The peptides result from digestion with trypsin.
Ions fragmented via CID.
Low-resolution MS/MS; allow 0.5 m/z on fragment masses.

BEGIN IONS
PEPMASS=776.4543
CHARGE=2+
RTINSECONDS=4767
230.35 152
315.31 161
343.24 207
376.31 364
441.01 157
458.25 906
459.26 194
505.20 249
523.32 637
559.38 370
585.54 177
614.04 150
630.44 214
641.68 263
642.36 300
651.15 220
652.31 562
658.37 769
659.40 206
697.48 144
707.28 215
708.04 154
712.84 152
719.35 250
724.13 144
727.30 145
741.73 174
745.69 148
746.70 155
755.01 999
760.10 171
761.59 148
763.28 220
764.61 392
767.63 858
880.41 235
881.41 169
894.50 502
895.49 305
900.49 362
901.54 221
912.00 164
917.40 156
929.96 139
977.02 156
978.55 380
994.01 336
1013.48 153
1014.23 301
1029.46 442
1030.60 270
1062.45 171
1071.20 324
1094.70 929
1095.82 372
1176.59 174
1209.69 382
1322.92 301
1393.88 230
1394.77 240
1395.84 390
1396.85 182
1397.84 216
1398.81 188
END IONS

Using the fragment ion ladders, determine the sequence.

From precursor m/z 776.4543 and charge 2+, the neutral mass comes to 1550.894 Da.

From a start of water plus a proton (19.018), the y ions read from the C-terminal end:
y1 376.31: +357.29 = K(+229.16)
y2 523.32: +147.01 = F
y3 652.31: +128.99 = E
y5 894.50: +242.19 = a gap, perhaps E + L/I, or N + Q
y7 1094.70: +200.20 = a gap, perhaps A + E, or L/I + S, or T + V
y8 1209.69: +114.99 = D
Subtracting the last y ion from MH+: 342.21 = L/I with the terminal +229.16

In the b series, reading runs from the N-terminus and begins at a proton (1.007):
b1 343.24: +342.23 = L/I with the terminal +229.16
b2 458.25: +115.01 = D
b3 559.38: +101.13 = T
b4 658.37: +98.99 = V
b6 900.49: +242.12 = a gap, perhaps E + L/I, or N + Q
b7 1029.46: +128.97 = E
b8 1176.59: +147.13 = F
Mass difference, last b ion to MH+ minus H2O: 357.30 = K(+229.16)

Partial sequence: (tmt)-LDTV{242.12}EFK(tmt). L = Leu or Ile.

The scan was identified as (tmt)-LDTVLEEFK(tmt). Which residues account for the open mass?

- LE: calculated 242.127, observed 242.12
The peptide's calculated mass is 1550.896 Da.

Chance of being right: 0.99
Peak annotations: [(376.31, "y_1"), (523.32, "y_2"), (652.31, "y_3"), (894.50, "y_5"), (1094.70, "y_7"), (1209.69, "y_8"), (343.24, "b_1"), (458.25, "b_2"), (559.38, "b_3"), (658.37, "b_4"), (900.49, "b_6"), (1029.46, "b_7"), (1176.59, "b_8"), (505.20, "y_2-H2O"), (315.31, "a_1"), (767.63, "prec-H2O^2+"), (459.26, "b_2 isotope"), (659.40, "b_4 isotope"), (895.49, "y_5 isotope"), (901.54, "b_6 isotope"), (1030.60, "b_7 isotope"), (1095.82, "y_7 isotope")]